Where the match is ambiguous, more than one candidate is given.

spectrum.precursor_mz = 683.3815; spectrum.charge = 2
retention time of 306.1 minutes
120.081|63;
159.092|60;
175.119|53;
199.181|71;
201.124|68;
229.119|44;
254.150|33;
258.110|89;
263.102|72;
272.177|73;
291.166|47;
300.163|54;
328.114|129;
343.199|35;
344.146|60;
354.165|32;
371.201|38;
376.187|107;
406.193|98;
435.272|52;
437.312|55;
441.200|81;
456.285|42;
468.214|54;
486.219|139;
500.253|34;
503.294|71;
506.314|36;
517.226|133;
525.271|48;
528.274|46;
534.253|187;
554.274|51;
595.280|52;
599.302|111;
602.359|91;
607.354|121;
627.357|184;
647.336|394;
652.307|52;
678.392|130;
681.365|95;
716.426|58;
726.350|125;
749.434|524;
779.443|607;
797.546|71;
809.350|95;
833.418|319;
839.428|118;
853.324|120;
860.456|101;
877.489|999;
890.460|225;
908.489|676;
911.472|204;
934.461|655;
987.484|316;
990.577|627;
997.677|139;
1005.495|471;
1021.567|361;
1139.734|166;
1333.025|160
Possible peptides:
- FDLLQFVNLTR [99%]
Modified residues: none
Molecular formula: C64H100N16O17
Calculated monoisotopic mass: 1364.7452 Da
Bond coverage: 7 of 10
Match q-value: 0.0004
Protein match: FMP27 C-terminal domain-containing protein (BN1205_039540, B6KP80)
Position in protein: 240-250
Taxon: Toxoplasma gondii
Order taken from the database: F1-D2, N8-T10
Fragment ions:
120.081,immonium F
175.119,y(1)
263.102,b(2)
376.187,b(3)
503.294,y(4)
602.359,y(5)
749.434,y(6)
860.456,y(7)-NH3
877.489,y(7)
990.577,y(8)
Likely interfering peptide: AADLDLPDDLATWLQDSGK, charge 3, m/z 682.00; its peaks: b(3) 258.110, y(3) 291.166, y(4) 406.193, b(5) 486.219, y(5) 534.253, b(6) 599.302, y(6) 647.336, y(7) 833.418, y(8) 934.461, y(9) 1005.495

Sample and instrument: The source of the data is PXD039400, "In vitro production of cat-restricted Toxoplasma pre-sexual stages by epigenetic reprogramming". Species listed for the study: Homo sapiens and Toxoplasma gondii RH. The sample: strain: RH AP2XII-1 mAID / AP2XI-2 mAID; material: infected human foreskin fibroblast cells; genotype: AP2XII-1 and AP2XI-2 conditional double knockdown (auxin-inducible degron); treatment: indole-3-acetic acid (AP2 depletion); time: 48 h; medium: DMEM with 10% fetal bovine serum. Digestion enzyme: trypsin. Acquisition was done on Q Exactive HF.